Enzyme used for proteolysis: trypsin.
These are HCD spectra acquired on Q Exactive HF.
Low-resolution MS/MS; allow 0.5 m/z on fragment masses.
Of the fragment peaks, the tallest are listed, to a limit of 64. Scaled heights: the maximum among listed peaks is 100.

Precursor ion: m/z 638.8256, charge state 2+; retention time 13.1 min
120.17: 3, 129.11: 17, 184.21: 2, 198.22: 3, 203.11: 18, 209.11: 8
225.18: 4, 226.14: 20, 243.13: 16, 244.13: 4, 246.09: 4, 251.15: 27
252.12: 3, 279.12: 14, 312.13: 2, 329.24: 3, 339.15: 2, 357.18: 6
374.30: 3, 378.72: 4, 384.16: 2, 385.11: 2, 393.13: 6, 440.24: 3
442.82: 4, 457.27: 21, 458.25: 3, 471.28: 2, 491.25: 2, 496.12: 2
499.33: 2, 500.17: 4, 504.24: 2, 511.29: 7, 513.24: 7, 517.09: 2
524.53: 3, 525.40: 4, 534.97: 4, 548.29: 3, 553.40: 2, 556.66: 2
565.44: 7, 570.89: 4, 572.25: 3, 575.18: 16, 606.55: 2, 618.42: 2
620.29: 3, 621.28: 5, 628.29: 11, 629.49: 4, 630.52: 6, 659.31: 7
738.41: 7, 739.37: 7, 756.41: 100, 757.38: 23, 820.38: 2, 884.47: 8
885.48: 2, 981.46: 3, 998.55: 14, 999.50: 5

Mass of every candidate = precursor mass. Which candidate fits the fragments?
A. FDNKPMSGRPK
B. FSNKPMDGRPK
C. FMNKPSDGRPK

The answer is C, FMNKPSDGRPK. b and y ions matched: 5 for A, 6 for B and 16 for C.

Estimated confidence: 99%
Fragment matches: 129.11 -> y1-H2O, 226.14 -> y2-H2O, 244.13 -> y2, 251.15 -> a2, 279.12 -> b2, 378.72 -> y7(2+), 393.13 -> b3, 440.24 -> y4-NH3, 442.82 -> y8(2+), 457.27 -> y4, 458.25 -> y4 13C, 504.24 -> b4-NH3, 572.25 -> y5, 618.42 -> b5, 659.31 -> y6, 738.41 -> y7-H2O, 739.37 -> y7-NH3, 756.41 -> y7, 757.38 -> y7 13C, 820.38 -> b7, 884.47 -> y8, 885.48 -> y8 13C, 981.46 -> y9-NH3, 998.55 -> y9, 999.50 -> y9 13C